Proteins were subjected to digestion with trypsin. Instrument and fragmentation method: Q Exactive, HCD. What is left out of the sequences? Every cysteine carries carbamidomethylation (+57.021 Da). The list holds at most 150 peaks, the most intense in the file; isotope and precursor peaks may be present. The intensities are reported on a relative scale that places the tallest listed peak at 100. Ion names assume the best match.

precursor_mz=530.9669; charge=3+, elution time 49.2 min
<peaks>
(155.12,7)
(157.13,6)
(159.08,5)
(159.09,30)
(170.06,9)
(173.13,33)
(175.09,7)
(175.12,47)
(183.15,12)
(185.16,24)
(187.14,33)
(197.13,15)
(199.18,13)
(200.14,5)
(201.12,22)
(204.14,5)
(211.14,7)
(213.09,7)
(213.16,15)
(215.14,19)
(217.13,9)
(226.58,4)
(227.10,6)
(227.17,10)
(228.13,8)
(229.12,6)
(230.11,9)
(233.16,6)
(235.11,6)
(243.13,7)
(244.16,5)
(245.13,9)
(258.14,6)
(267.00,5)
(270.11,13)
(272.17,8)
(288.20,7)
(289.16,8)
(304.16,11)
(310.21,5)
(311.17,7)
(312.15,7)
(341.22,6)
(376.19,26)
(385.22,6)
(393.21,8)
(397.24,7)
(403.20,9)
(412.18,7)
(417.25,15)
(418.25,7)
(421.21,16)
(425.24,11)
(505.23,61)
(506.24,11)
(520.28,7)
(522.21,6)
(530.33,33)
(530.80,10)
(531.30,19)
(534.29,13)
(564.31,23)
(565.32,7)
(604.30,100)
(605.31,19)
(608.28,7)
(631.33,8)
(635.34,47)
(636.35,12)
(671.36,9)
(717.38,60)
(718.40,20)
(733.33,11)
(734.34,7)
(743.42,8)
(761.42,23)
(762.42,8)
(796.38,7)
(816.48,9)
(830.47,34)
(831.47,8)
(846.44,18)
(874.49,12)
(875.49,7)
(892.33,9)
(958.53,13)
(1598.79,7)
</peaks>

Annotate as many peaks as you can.
ion	m/z
a2	173.13
y1	175.12
int(LV-CO)	185.16
int(LL-CO)	199.18
int(VQ-CO)	200.14
b2	201.12
int(LV)	213.16
int(LL)	227.17
int(VQ)	228.13
int(VE)	229.12
y2	289.16
int(LVQ)	341.22
y3	376.19
a4	393.21
b4-H2O	403.20
b4	421.21
y4	505.23
y4 isotope	506.24
b5	534.29
y5	604.30
y5 isotope	605.31
y6	717.38
b7	761.42
b7 isotope	762.42
y7	830.47
y7 isotope	831.47
b8	874.49
y8	958.53

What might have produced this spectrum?
* ISYGLVQLLVESNR: 0.99

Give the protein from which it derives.
Glycine--tRNA ligase, chloroplastic/mitochondrial 2 isoform X1 (LOC107830076, A0AC58TCG2, Nicotiana tabacum), residues 862 to 875.

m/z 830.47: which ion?
The peak at m/z 830.47 is assigned to y7, which represents the last 7 residues (LLVESNR), charge 1+.